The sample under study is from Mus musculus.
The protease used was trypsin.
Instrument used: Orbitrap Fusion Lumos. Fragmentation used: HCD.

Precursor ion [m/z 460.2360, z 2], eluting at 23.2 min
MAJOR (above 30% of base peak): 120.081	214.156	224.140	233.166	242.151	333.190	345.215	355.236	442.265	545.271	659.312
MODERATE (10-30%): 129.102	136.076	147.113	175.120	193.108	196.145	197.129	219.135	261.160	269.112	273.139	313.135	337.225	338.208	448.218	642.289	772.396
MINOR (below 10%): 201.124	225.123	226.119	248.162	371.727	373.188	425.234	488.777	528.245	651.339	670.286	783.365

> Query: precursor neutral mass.
918.457 Da, calculated as (m/z − 1.00728) × 2.

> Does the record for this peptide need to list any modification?
Negative.

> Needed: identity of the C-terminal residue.
It is arginine (R).

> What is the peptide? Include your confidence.
FLNPDGTR - 99%

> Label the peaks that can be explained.
immonium F = 120.081, y1 = 175.120, a2 = 233.166, b2 = 261.160, y5^2 = 273.139, y3 = 333.190, y4 = 448.218, y5-NH3 = 528.245, y5 = 545.271, y6-NH3 = 642.289, y6 = 659.312, y7 = 772.396

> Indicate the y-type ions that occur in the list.
y1, y3, y4, y5, y6 and y7.

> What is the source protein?
7-alpha-hydroxycholest-4-en-3-one 12-alpha-hydroxylase (Cyp8b1, O88962), residues 407 to 414.

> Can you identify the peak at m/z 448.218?
The annotation at m/z 448.218 is y4, which stands for the last 4 residues (DGTR), charge 1+.

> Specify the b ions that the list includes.
b2.